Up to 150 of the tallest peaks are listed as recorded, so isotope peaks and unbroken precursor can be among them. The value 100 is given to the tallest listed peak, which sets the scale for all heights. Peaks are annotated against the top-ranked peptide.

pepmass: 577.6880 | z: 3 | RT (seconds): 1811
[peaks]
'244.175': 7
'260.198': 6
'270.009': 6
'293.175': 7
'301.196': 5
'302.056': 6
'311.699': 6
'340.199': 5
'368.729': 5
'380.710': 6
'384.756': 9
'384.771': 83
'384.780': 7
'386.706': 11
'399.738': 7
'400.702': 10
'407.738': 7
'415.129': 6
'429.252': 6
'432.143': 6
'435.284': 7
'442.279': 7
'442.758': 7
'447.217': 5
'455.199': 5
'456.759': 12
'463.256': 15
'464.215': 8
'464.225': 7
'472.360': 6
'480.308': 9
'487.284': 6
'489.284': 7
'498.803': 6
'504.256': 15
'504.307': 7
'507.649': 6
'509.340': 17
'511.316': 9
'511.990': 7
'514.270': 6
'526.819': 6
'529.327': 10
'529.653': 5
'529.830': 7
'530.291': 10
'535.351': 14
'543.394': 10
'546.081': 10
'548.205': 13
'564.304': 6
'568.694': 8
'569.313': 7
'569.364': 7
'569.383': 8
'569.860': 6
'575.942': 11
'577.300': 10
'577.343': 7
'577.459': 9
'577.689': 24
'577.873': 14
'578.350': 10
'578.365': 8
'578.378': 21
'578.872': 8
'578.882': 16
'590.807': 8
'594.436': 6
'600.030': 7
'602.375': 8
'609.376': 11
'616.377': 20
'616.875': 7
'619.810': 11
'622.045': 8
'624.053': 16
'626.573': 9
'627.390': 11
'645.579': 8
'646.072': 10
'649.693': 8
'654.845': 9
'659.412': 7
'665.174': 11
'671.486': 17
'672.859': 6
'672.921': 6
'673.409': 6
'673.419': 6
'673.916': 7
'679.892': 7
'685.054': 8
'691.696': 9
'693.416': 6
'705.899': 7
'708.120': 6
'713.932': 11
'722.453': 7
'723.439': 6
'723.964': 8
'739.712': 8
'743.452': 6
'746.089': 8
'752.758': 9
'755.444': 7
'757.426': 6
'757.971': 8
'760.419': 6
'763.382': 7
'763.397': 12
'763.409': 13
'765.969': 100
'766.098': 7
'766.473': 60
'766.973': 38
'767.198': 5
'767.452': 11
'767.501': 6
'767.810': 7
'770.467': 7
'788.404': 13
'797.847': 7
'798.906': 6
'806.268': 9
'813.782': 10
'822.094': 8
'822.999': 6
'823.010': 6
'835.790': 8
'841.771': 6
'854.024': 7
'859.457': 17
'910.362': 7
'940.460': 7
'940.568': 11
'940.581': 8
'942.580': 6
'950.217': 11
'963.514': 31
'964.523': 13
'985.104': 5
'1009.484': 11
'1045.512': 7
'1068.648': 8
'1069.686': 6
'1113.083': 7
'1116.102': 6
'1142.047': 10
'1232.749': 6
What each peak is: y2 (260.198); y4 (472.360); y5 (543.394); y6 (671.486); y7^2+ (384.771); y8^2+ (442.279); y9 (940.581); y11^2+ (616.377); y12^2+ (672.921); y13^2+ (722.453); y14^2+ (765.969); b9 (963.514); b13^2+ (679.892); y13-NH3^2+ (713.932); precursor^3+ (577.689); int(SVLY) (463.256); int(YKGD) (464.215); y11^2+ iso1 (616.875); y12^2+ iso1 (673.419); y12^2+ iso2 (673.916); y14^2+ iso1 (766.473); y14^2+ iso2 (766.973); b9 iso1 (964.523)
Interpretation: SLSVLYKGDPKAVLLK - firm
PTMs: none
Formula: C81H139N19O22
Error: +4.6 ppm
Intensity explained: 32%
Bond coverage: 12 of 15
Protein's organism: Mus musculus

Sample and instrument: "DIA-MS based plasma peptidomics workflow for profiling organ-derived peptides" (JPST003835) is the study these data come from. The sample was obtained from Mus musculus. Conditions of this sample: material: liver; extract: endogenous peptide extract. The peptides were not produced by a protease digestion step. MS instrument: timsTOF HT.